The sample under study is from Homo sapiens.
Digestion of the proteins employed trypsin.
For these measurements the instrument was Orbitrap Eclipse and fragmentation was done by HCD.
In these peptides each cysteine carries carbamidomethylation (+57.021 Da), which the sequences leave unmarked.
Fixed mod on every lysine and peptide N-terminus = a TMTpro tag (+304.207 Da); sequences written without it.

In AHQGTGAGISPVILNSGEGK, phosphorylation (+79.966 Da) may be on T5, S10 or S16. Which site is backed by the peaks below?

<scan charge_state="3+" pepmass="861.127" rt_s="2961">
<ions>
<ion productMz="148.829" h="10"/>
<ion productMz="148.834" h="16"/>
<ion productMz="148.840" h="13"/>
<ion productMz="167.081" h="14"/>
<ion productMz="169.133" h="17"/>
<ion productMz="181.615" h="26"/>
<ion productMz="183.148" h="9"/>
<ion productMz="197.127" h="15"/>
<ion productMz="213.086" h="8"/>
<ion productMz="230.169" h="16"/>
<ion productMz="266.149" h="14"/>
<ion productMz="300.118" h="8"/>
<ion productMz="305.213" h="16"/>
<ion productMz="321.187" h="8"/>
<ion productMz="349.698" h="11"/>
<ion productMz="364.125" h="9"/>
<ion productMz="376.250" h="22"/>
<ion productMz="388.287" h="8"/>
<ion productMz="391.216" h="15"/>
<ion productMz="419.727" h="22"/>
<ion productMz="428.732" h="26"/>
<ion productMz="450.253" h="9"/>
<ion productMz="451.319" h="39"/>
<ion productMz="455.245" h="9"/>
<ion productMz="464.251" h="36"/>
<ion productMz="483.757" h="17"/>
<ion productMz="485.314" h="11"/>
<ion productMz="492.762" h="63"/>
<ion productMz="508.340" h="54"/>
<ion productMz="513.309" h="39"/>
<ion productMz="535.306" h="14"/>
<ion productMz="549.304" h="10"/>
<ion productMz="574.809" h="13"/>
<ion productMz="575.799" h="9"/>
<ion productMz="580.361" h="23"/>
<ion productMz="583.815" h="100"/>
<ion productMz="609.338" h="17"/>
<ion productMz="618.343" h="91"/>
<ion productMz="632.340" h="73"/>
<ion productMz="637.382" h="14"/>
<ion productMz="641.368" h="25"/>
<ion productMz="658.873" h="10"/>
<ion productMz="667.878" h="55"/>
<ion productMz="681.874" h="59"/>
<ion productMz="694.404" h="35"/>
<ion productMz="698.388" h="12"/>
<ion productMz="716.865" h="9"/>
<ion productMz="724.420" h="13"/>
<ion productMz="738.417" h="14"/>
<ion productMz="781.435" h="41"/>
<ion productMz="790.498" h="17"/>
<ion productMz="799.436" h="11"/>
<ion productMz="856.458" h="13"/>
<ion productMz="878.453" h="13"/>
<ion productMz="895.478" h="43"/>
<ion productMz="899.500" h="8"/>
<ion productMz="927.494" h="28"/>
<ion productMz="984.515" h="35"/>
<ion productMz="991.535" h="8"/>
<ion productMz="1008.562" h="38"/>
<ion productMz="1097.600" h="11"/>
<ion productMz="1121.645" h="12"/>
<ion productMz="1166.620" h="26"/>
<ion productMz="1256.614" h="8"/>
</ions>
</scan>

Agreement with b7++ at 464.251, b8++ at 492.762 and b8 at 984.515 is found for S10 but not for T5. The observation of y6 at 895.478, y7 at 1008.562 and y8 at 1121.645 is consistent with S10 and inconsistent with S16. Position of the modification: S10. Written out: AHQGTGAGIS[+79.9663]PVILNSGEGK.

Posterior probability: 0.99
Peak identities: 451.319 (y1); 508.340 (y2); 637.382 (y3); 694.404 (y4); 781.435 (y5); 895.478 (y6); 1008.562 (y7); 1121.645 (y8); 376.250 (b1); 513.309 (b2); 641.368 (b3); 321.187 (b3++); 698.388 (b4); 349.698 (b4++); 799.436 (b5); 856.458 (b6); 428.732 (b6++); 927.494 (b7); 464.251 (b7++); 984.515 (b8); 492.762 (b8++); 1097.600 (b9); 549.304 (b9++); 878.453 (y6-NH3); 991.535 (y7-NH3); 419.727 (b6-H2O++); 455.245 (b7-H2O++); 483.757 (b8-H2O++); 1166.620 (b10-H3PO4); 583.815 (b10-H3PO4++); 632.340 (b11-H3PO4++); 681.874 (b12-H3PO4++); 738.417 (b13-H3PO4++); 485.314 (a2); 899.500 (a7); 169.133 (int. PV-CO); 197.127 (int. PV); 364.125 (int. S[+79.9663]PV); 305.213 (intact tag)